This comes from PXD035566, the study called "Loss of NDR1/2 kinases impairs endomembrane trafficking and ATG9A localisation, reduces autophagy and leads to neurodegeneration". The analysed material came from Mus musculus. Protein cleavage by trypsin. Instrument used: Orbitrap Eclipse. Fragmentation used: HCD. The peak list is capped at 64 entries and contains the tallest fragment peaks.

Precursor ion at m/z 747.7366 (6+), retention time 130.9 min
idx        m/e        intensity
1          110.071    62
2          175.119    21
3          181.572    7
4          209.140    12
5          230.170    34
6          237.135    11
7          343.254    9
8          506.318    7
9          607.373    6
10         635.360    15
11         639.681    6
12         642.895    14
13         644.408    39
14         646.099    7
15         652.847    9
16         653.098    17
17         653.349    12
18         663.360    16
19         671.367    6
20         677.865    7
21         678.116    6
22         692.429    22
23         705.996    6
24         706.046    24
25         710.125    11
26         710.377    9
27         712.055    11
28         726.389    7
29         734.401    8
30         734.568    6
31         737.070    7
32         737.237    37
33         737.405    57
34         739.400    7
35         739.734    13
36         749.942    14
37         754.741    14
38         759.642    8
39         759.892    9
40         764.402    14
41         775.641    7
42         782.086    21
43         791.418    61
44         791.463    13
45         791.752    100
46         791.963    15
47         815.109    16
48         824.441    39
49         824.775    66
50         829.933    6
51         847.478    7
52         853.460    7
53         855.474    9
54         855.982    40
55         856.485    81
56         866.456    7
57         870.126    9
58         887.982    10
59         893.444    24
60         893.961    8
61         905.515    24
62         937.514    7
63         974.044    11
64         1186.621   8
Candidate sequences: {"[TMT6plex]-IYEEEVRELREQLAQQQVHVEM[Oxidation]DVAK[TMT6plex]PDLTAALR": 0.99}
PTMs: a TMT 6/10/11-plex tag on the N-terminus, oxidation on M22 and a TMT 6/10/11-plex tag on K26
Error: -0.7 ppm
Backbone bonds with an ion: 19 of 33
Protein: Glial fibrillary acidic protein (Gfap, P03995)
Taxon: Mus musculus
Precursor neutral mass: 4480.376 Da
Annotated peaks:
y1 +R 175.119
y6 644.408
y8 +PD 856.485
y9²⁺ +K[TMT6plex] 607.373
y10²⁺ +A 642.895
y11²⁺ +V 692.429
y12²⁺ +D 749.942
y14²⁺ +EM[Oxidation] 887.982
y15²⁺ +V 937.514
b1 +[TMT6plex]-I 343.254
b2 +Y 506.318
b3 +E 635.360
b4 +E 764.402
b5 +E 893.444
b13³⁺ 639.681
b14³⁺ +A 663.360
b15³⁺ +Q 706.046
b17²⁺ +QQ 1186.621
b17³⁺ 791.418
b18³⁺ +V 824.441
b19³⁺ +H 870.126
y14-CH4SO²⁺ 855.982
y15-CH4SO²⁺ 905.515
b11-NH3²⁺ 829.933
b12-NH3²⁺ 893.961
precursor-CH4SO⁶⁺ 737.070
int. VH-CO 209.140
int. VH 237.135
imm(H) 110.071
tag ion 230.170
precursor-CH4SO⁶⁺+i 737.237
precursor-CH4SO⁶⁺+2i 737.405
b17³⁺+i 791.752
b18³⁺+i 824.775